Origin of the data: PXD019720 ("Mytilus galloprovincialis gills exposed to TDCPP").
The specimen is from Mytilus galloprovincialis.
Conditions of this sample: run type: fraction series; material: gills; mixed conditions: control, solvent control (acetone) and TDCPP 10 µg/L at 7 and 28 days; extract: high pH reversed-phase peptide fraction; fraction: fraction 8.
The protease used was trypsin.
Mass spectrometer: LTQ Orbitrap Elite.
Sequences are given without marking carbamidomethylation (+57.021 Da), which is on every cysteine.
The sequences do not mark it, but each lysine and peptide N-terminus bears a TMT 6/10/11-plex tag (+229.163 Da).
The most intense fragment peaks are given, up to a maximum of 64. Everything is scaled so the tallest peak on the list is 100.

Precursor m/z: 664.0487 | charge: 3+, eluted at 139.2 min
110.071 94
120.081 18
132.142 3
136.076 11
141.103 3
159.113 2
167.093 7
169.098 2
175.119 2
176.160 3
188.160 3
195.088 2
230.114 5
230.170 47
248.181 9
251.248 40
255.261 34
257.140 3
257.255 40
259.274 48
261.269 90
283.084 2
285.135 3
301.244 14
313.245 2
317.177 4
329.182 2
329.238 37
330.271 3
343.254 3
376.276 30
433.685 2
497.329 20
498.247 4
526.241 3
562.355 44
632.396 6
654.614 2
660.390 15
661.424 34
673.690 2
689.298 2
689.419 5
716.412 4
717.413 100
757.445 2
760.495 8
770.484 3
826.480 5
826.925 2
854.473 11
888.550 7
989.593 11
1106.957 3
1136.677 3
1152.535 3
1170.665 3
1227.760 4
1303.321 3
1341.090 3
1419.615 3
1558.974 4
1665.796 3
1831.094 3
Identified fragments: 376.276 (y1 +K); 562.355 (y2 +W); 661.424 (y3 +V); 760.495 (y4 +V); 888.550 (y5 +Q); 989.593 (y6 +T); 1136.677 (y7 +F); 329.238 (b1 +V); 497.329 (b3 +PA); 660.390 (b4 +Y); 717.413 (b5 +G); 854.473 (b6 +H); 301.244 (a1); 632.396 (a4); 689.419 (a5); 826.480 (a6); 141.103 (internal PA-CO); 167.093 (internal GH-CO); 169.098 (internal PA); 195.088 (internal GH); 230.114 (internal TQ); 257.140 (internal HF-CO); 285.135 (internal HF); 329.182 (internal TQV); 526.241 (internal PAYGH); 110.071 (Imm-H); 120.081 (Imm-F); 136.076 (Imm-Y); 230.170 (cleaved tag)
Match: VPAYGHFTQVVWK (prob. 99%)
Elemental formula: C91[13C]8H146N20[15N]2O21; Monoisotopic mass: 1989.1242 Da; Mass error: +0.0 ppm; Matched intensity: 61%; Cleavages seen: 11 of 12; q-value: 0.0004; Organism: Mytilus galloprovincialis; Precursor neutral mass: 1989.124 Da; Residues the ladder does not order: P2-A3